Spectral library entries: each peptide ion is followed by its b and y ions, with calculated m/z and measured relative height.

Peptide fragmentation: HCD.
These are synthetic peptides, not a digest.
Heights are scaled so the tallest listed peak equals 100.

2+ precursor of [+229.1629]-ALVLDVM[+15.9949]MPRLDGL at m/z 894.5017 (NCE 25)
301.207 (rel. 16) "b1",
414.291 (rel. 20) "b2",
513.360 (rel. 31) "b3",
626.444 (rel. 15) "b4",
670.388 (rel. 9) "y6",
686.388 (rel. 5) "b10 2+",
741.471 (rel. 50) "b5",
742.930 (rel. 5) "b11 2+",
800.444 (rel. 100) "b12 2+",
801.429 (rel. 4) "y7",
840.539 (rel. 11) "b6",
948.464 (rel. 4) "y8",
987.575 (rel. 6) "b7",
1047.533 (rel. 29) "y9",
1118.615 (rel. 8) "b8",
1162.559 (rel. 7) "y10",
1275.644 (rel. 12) "y11",
1374.712 (rel. 8) "y12",
1487.796 (rel. 6) "y13"

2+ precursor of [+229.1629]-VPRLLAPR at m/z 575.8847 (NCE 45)
175.119 (rel. 100) "y1",
272.172 (rel. 28) "y2",
329.239 (rel. 90) "b1",
343.209 (rel. 10) "y3",
348.242 (rel. 5) "b4 2+",
404.784 (rel. 7) "b5 2+",
411.769 (rel. 16) "y7 2+",
440.303 (rel. 5) "b6 2+",
456.293 (rel. 12) "y4",
569.377 (rel. 21) "y5",
582.393 (rel. 9) "b3",
695.477 (rel. 7) "b4",
808.561 (rel. 9) "b5",
822.531 (rel. 11) "y7",
879.598 (rel. 8) "b6"

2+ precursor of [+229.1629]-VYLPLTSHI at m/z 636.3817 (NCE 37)
269.161 (rel. 44) "y2",
329.239 (rel. 17) "b1",
356.193 (rel. 13) "y3",
457.241 (rel. 5) "y4",
492.302 (rel. 39) "b2",
570.834 (rel. 4) "b8 2+",
605.386 (rel. 100) "b3",
667.377 (rel. 7) "y6",
702.439 (rel. 6) "b4",
780.461 (rel. 1) "y7",
815.523 (rel. 22) "b5",
916.570 (rel. 16) "b6",
1003.603 (rel. 17) "b7"

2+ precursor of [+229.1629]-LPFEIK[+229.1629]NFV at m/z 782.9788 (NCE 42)
343.254 (rel. 100) "b1",
440.307 (rel. 6) "b2",
587.375 (rel. 6) "b3",
593.884 (rel. 5) "b6 2+",
650.905 (rel. 8) "b7 2+",
716.418 (rel. 27) "b4",
736.456 (rel. 24) "y4",
829.502 (rel. 5) "b5",
849.540 (rel. 17) "y5",
978.582 (rel. 8) "y6",
1125.651 (rel. 5) "y7",
1222.703 (rel. 40) "y8"

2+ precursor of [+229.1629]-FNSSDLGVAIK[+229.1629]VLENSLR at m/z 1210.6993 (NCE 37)
175.119 (rel. 45) "y1",
377.239 (rel. 40) "b1",
489.278 (rel. 32) "y4",
491.282 (rel. 18) "b2",
578.314 (rel. 18) "b3",
618.321 (rel. 9) "y5",
665.346 (rel. 13) "b4",
731.405 (rel. 19) "y6",
764.475 (rel. 8) "y12 2+",
780.373 (rel. 100) "b5",
795.966 (rel. 13) "b11 2+",
821.017 (rel. 47) "y13 2+",
830.473 (rel. 17) "y7",
845.501 (rel. 15) "b12 2+",
878.530 (rel. 8) "y14 2+",
893.457 (rel. 22) "b6",
902.043 (rel. 11) "b13 2+",
950.478 (rel. 39) "b7",
966.564 (rel. 12) "b14 2+",
1022.584 (rel. 20) "y17 2+",
1023.585 (rel. 10) "b15 2+",
1049.547 (rel. 28) "b8",
1067.101 (rel. 11) "b16 2+",
1120.584 (rel. 34) "b9",
1123.643 (rel. 12) "b17 2+",
1187.731 (rel. 34) "y8",
1233.668 (rel. 17) "b10",
1300.815 (rel. 18) "y9",
1371.852 (rel. 37) "y10",
1470.921 (rel. 10) "y11",
1527.942 (rel. 31) "y12",
1641.026 (rel. 41) "y13"

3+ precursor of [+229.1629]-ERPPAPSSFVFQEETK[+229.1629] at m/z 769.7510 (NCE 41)
258.161 (rel. 3) "b2 2+",
359.213 (rel. 13) "b1",
376.276 (rel. 67) "y1",
390.732 (rel. 6) "b5 2+",
432.237 (rel. 3) "y5 2+",
439.258 (rel. 3) "b6 2+",
477.323 (rel. 73) "y2",
482.774 (rel. 13) "b7 2+",
515.314 (rel. 19) "b2",
526.290 (rel. 50) "b8 2+",
599.825 (rel. 100) "b9 2+",
606.366 (rel. 57) "y3",
649.359 (rel. 62) "b10 2+",
722.893 (rel. 24) "b11 2+",
735.409 (rel. 74) "y4",
780.457 (rel. 11) "b5",
786.922 (rel. 18) "b12 2+",
851.444 (rel. 12) "b13 2+",
863.467 (rel. 34) "y5",
915.965 (rel. 3) "b14 2+",
1010.536 (rel. 41) "y6",
1051.573 (rel. 15) "b8",
1109.604 (rel. 8) "y7",
1198.642 (rel. 21) "b9",
1297.710 (rel. 11) "b10",
1444.779 (rel. 7) "b11"

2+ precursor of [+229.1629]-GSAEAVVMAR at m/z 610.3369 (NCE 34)
175.119 (rel. 100) "y1",
246.156 (rel. 11) "y2",
287.192 (rel. 18) "b1",
374.224 (rel. 14) "b2",
377.197 (rel. 9) "y3",
445.261 (rel. 11) "b3",
476.265 (rel. 8) "y4",
574.303 (rel. 38) "b4",
645.341 (rel. 60) "b5",
646.370 (rel. 38) "y6",
744.409 (rel. 70) "b6",
775.413 (rel. 7) "y7",
843.477 (rel. 50) "b7",
846.450 (rel. 9) "y8",
933.482 (rel. 9) "y9",
974.518 (rel. 21) "b8",
1045.555 (rel. 17) "b9"

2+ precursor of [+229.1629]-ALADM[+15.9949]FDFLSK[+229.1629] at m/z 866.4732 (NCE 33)
301.207 (rel. 61) "b1",
376.276 (rel. 34) "y1",
414.291 (rel. 49) "b2",
463.308 (rel. 50) "y2",
485.328 (rel. 34) "b3",
576.392 (rel. 19) "y3",
600.355 (rel. 100) "b4",
716.373 (rel. 1) "y10 2+",
723.460 (rel. 65) "y4",
747.391 (rel. 7) "b5",
838.487 (rel. 17) "y5",
894.459 (rel. 3) "b6",
985.556 (rel. 14) "y6",
1009.486 (rel. 13) "b7",
1132.591 (rel. 8) "y7",
1156.555 (rel. 3) "b8",
1247.618 (rel. 4) "y8",
1269.639 (rel. 4) "b9",
1318.655 (rel. 5) "y9",
1356.671 (rel. 2) "b10",
1431.739 (rel. 2) "y10"

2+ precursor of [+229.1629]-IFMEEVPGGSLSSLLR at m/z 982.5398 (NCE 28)
175.119 (rel. 17) "y1",
288.203 (rel. 2) "y2",
343.254 (rel. 47) "b1",
401.287 (rel. 2) "y3",
490.323 (rel. 21) "b2",
575.351 (rel. 2) "y5",
621.363 (rel. 16) "b3",
688.435 (rel. 1) "y6",
750.406 (rel. 18) "b4",
775.467 (rel. 2) "y7",
832.489 (rel. 1) "y8",
879.448 (rel. 41) "b5",
889.510 (rel. 3) "y9",
978.517 (rel. 90) "b6",
986.563 (rel. 100) "y10",
1085.631 (rel. 17) "y11",
1132.591 (rel. 2) "b8",
1189.612 (rel. 2) "b9",
1214.674 (rel. 11) "y12",
1343.717 (rel. 11) "y13",
1474.757 (rel. 10) "y14",
1621.825 (rel. 18) "y15",
1676.877 (rel. 1) "b14",
1789.961 (rel. 2) "b15"

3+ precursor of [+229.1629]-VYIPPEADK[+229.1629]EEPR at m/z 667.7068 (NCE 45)
175.119 (rel. 40) "y1",
272.172 (rel. 91) "y2",
329.239 (rel. 84) "b1",
401.214 (rel. 6) "y3",
444.261 (rel. 9) "y5 2+",
492.302 (rel. 100) "b2",
530.257 (rel. 3) "y4",
537.293 (rel. 3) "y7 2+",
605.386 (rel. 36) "b3",
650.341 (rel. 8) "y9 2+",
698.867 (rel. 9) "y10 2+",
887.515 (rel. 14) "y5",
1002.542 (rel. 2) "y6",
1073.579 (rel. 5) "y7",
1202.621 (rel. 2) "y8",
1299.674 (rel. 9) "y9",
1396.727 (rel. 13) "y10"

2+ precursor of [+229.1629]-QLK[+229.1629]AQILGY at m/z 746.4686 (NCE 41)
182.081 (rel. 3) "y1",
239.103 (rel. 3) "y2",
358.229 (rel. 21) "b1",
450.308 (rel. 24) "b4 2+",
471.313 (rel. 12) "b2",
514.337 (rel. 100) "b5 2+",
570.879 (rel. 18) "b6 2+",
627.421 (rel. 4) "b7 2+",
655.932 (rel. 2) "b8 2+",
828.571 (rel. 4) "b3",
899.608 (rel. 3) "b4",
1021.624 (rel. 1) "y7",
1027.666 (rel. 5) "b5"

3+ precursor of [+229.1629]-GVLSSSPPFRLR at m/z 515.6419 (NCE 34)
175.119 (rel. 51) "y1",
287.192 (rel. 7) "b1",
288.203 (rel. 8) "y2",
344.716 (rel. 5) "y5 2+",
386.260 (rel. 36) "b2",
393.243 (rel. 100) "y6 2+",
436.759 (rel. 20) "y7 2+",
480.275 (rel. 7) "y8 2+",
499.344 (rel. 37) "b3",
523.791 (rel. 8) "y9 2+",
580.333 (rel. 13) "y10 2+",
586.376 (rel. 32) "b4",
591.373 (rel. 5) "y4",
629.361 (rel. 53) "b10 2+",
629.867 (rel. 26) "y11 2+",
673.408 (rel. 45) "b5",
685.903 (rel. 25) "b11 2+",
688.425 (rel. 35) "y5",
760.440 (rel. 61) "b6",
785.478 (rel. 21) "y6",
872.510 (rel. 4) "y7",
1046.574 (rel. 3) "y9"

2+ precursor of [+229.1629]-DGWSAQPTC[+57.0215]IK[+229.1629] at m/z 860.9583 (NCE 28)
345.197 (rel. 39) "b1",
376.276 (rel. 49) "y1",
402.219 (rel. 13) "b2",
424.249 (rel. 1) "y5 2+",
489.360 (rel. 12) "y2",
588.298 (rel. 25) "b3",
649.390 (rel. 11) "y3",
675.330 (rel. 19) "b4",
746.367 (rel. 27) "b5",
750.438 (rel. 5) "y4",
847.491 (rel. 100) "y5",
874.426 (rel. 76) "b6",
971.478 (rel. 1) "b7",
975.549 (rel. 9) "y6",
1046.587 (rel. 8) "y7",
1072.526 (rel. 3) "b8",
1133.619 (rel. 12) "y8",
1232.557 (rel. 4) "b9",
1319.698 (rel. 1) "y9",
1345.641 (rel. 4) "b10",
1376.719 (rel. 6) "y10"

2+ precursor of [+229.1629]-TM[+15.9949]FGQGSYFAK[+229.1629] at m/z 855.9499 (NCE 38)
331.218 (rel. 75) "b1",
376.276 (rel. 100) "y1",
447.313 (rel. 71) "y2",
478.253 (rel. 18) "b2",
594.381 (rel. 54) "y3",
625.322 (rel. 6) "b3",
682.343 (rel. 5) "b4",
757.445 (rel. 30) "y4",
810.402 (rel. 7) "b5",
844.477 (rel. 19) "y5",
901.498 (rel. 45) "y6",
954.455 (rel. 5) "b7",
1029.557 (rel. 10) "y7",
1086.578 (rel. 28) "y8",
1117.519 (rel. 4) "b8",
1233.646 (rel. 15) "y9",
1264.587 (rel. 2) "b9",
1335.624 (rel. 3) "b10"